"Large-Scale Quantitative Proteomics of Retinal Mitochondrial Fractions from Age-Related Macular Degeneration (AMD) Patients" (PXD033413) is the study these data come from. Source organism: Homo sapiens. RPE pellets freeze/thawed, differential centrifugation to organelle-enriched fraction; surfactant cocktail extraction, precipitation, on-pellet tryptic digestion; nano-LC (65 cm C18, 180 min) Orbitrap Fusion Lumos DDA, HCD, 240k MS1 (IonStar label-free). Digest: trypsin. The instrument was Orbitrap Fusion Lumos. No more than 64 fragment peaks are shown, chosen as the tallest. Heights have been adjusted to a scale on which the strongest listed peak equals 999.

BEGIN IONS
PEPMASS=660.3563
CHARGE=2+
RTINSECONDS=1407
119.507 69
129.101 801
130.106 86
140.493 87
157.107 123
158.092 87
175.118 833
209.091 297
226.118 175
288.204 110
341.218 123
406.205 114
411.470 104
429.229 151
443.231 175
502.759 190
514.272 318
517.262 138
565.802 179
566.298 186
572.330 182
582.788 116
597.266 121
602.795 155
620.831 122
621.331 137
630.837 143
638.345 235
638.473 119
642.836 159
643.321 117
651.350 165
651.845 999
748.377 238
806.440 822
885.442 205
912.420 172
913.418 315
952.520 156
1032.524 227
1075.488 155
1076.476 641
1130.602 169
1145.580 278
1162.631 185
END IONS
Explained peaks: 175.118 [y_1 +R] | 288.204 [y_2 +L] | 572.330 [y_4 +HF] | 806.440 [y_6 +PH] | 514.272 [b_5] | 748.377 [b_7 +PH] | 885.442 [b_8 +H] | 443.231 [b_8^2+] | 1032.524 [b_9 +F] | 1145.580 [b_10 +L] | 157.107 [y_1-H2O] | 158.092 [y_1-NH3] | 1130.602 [y_9-NH3] | 565.802 [y_9-NH3^2+] | 651.350 [p-H2O^2+] | 651.845 [p-NH3^2+]
Rank 1: ATGQRPHHFLR [99%]
Modifications: none | Calculated mass: 1318.7007 Da | Precursor mass error: -2.0 ppm | Bonds covered: 5 of 10